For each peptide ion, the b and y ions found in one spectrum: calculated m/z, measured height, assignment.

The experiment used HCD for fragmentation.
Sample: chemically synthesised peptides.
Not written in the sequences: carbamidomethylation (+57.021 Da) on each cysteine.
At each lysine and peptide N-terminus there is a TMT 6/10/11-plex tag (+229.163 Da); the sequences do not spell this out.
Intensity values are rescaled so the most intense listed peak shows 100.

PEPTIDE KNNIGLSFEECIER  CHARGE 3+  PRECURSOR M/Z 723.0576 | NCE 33
175.119|65 = y1
294.218|12 = b1^2
304.162|6 = y2
351.239|12 = b2^2
408.261|100 = b3^2
417.246|2 = y3
464.803|67 = b4^2
493.313|88 = b5^2
549.855|63 = b6^2
577.276|25 = y4
587.428|4 = b1
593.371|51 = b7^2
666.906|24 = b8^2
706.319|24 = y5
731.427|55 = b9^2
795.948|41 = b10^2
815.514|8 = b3
835.361|16 = y6
875.964|27 = b11^2
928.598|4 = b4
932.506|8 = b12^2
982.430|16 = y7
985.620|4 = b5
997.027|20 = b13^2
1069.462|35 = y8
1182.546|8 = y9
1239.567|37 = y10
1352.651|6 = y11

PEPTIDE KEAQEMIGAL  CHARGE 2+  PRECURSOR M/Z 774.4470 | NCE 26
132.102|3 = y1
203.139|3 = y2
260.160|2 = y3
373.245|3 = y4
504.285|1 = y5
522.808|43 = b5^2
587.428|3 = b1
588.328|99 = b6^2
644.870|100 = b7^2
673.381|87 = b8^2
708.900|89 = b9^2
716.471|2 = b2
787.508|2 = b3
915.566|3 = b4
1044.609|7 = b5
1175.649|7 = b6
1288.734|2 = b7

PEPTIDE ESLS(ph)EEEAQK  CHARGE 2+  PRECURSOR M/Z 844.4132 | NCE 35
359.213|80 = b1
376.276|100 = y1
446.245|56 = b2
504.334|41 = y2
559.329|30 = b3
575.371|48 = y3
704.414|28 = y4
833.457|22 = y5
962.499|16 = y6

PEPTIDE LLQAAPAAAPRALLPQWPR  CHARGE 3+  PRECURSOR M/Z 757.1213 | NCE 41
175.119|28 = y1
272.172|35 = y2
343.254|100 = b1
456.338|46 = b2
458.251|11 = y3
584.397|64 = b3
586.310|4 = y4
617.364|13 = y10^2
645.398|9 = b11^2
655.434|77 = b4
680.917|3 = b12^2
683.362|52 = y5
726.471|86 = b5
737.459|17 = b13^2
772.446|25 = y14^2
794.001|28 = b14^2
796.446|16 = y6
807.965|17 = y15^2
842.527|2 = b15^2
843.484|27 = y16^2
894.561|12 = b7
906.557|24 = b16^2
907.513|28 = y17^2
909.531|14 = y7
964.055|36 = y18^2
965.598|13 = b8
980.568|19 = y8
999.596|3 = b17^2
1036.635|13 = b9

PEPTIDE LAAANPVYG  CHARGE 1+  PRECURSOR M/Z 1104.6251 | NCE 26
239.103|1 = y2
343.254|10 = b1
414.291|17 = b2
435.224|6 = y4
485.328|28 = b3
549.267|2 = y5
556.366|37 = b4
670.409|100 = b5
767.461|8 = b6
866.530|22 = b7
1029.593|3 = b8